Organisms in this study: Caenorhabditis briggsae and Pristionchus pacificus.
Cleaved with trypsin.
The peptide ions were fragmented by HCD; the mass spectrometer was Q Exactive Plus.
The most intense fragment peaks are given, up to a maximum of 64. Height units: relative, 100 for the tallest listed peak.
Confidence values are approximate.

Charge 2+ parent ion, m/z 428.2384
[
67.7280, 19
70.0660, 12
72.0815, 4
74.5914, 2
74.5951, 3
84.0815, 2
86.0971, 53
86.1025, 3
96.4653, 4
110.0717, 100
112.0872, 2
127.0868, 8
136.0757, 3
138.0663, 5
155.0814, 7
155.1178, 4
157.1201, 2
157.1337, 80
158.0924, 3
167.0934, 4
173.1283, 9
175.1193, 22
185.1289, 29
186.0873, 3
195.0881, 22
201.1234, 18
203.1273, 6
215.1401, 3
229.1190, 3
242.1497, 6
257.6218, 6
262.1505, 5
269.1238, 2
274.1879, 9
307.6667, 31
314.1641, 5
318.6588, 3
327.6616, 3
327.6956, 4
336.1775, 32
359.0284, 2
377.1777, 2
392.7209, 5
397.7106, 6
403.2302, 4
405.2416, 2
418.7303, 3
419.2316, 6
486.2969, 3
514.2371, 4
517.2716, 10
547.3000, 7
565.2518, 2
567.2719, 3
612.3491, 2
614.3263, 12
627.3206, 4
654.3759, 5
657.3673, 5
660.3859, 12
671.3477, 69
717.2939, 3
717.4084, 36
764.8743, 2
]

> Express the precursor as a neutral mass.
M = (m/z − 1.00728) × 2 = 854.462 Da.

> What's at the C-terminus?
Arginine [R].

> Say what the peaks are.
{"y1 +R": 175.12, "y2 +V": 274.19, "y3 +E": 403.23, "y4 +N": 517.27, "y5 +P": 614.33, "y5^2": 307.67, "y6 +G": 671.35, "y6^2": 336.18, "y7^2 +L": 392.72, "b2 +AL": 185.13, "b3 +G": 242.15, "y1-NH3": 158.09, "y6-NH3^2": 327.66, "a2": 157.13, "precursor-H2O^2": 419.23, "GP-CO internal": 127.09, "GP internal": 155.08, "EV-CO internal": 201.12, "EV internal": 229.12, "GPN internal": 269.12, "imm(P)": 70.07, "imm(V)": 72.08, "imm(L/I)": 86.10, "imm(R-NH3)": 112.09}

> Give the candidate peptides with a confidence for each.
1. ALGPNEVR | high, 99%

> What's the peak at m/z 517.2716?
The ion observed at m/z 517.2716 is y4. It represents the last 4 residues (NEVR), charge 1+.

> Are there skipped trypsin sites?
No missed sites.

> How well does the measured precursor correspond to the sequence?
Error +1.4 ppm vs. calculated m/z 428.2378.

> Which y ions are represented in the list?
y1, y2, y3, y4, y5, y6 and y7.